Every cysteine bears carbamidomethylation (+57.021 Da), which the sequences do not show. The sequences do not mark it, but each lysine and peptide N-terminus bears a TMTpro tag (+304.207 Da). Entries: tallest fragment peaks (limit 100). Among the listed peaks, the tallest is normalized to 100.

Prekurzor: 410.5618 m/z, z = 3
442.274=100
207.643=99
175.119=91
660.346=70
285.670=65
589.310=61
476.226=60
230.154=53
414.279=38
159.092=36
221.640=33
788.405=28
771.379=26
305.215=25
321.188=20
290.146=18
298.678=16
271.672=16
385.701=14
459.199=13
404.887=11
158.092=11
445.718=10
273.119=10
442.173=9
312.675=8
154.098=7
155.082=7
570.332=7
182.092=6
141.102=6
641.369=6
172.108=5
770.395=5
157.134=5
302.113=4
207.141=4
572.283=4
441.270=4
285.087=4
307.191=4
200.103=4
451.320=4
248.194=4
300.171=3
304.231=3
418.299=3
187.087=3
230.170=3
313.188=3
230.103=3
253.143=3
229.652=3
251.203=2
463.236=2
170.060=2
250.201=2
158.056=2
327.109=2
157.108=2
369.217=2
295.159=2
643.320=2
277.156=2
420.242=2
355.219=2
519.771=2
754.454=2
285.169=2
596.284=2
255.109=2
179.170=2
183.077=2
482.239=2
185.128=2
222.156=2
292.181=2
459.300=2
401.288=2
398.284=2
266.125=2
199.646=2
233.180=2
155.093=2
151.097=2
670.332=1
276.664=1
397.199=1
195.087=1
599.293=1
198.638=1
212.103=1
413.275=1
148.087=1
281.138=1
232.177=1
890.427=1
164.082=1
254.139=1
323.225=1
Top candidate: HQALWDR, almost certain
Mass error: -0.1 ppm
Fragment ions: 157.108 = y(1)-H2O, 157.134 = int(AL-CO), 158.092 = y(1)-NH3, 159.092 = W immonium, 172.108 = int(QA-CO), 175.119 = y(1), 185.128 = int(AL), 200.103 = int(QA), 221.640 = b(1)++, 230.103 = y(3)-NH3++, 273.119 = y(2)-NH3, 276.664 = b(2)-H2O++, 277.156 = b(2)-NH3++, 285.670 = b(2)++, 290.146 = y(2), 295.159 = y(4)++, 300.171 = int(LW), 302.113 = int(WD), 305.215 = intact tag, 312.675 = b(3)-NH3++, 313.188 = int(QAL), 321.188 = b(3)++, 369.217 = b(4)-NH3++, 385.701 = y(6)-H2O++, 404.887 = parent-NH3+++, 414.279 = a(1), 442.274 = b(1), 459.199 = y(3)-NH3, 476.226 = y(3), 519.771 = b(6)-NH3++, 570.332 = b(2), 572.283 = y(4)-NH3, 589.310 = y(4), 641.369 = b(3), 643.320 = y(5)-NH3, 660.346 = y(5), 754.454 = b(4), 770.395 = y(6)-H2O, 771.379 = y(6)-NH3, 788.405 = y(6)

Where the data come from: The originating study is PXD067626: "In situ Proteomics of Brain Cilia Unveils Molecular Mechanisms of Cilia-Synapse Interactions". Organism(s): Mus musculus. Experimental condition: extract: streptavidin-enriched biotinylated proteins; fraction: fraction 6. The protease used was trypsin. Fragmentation technique: HCD.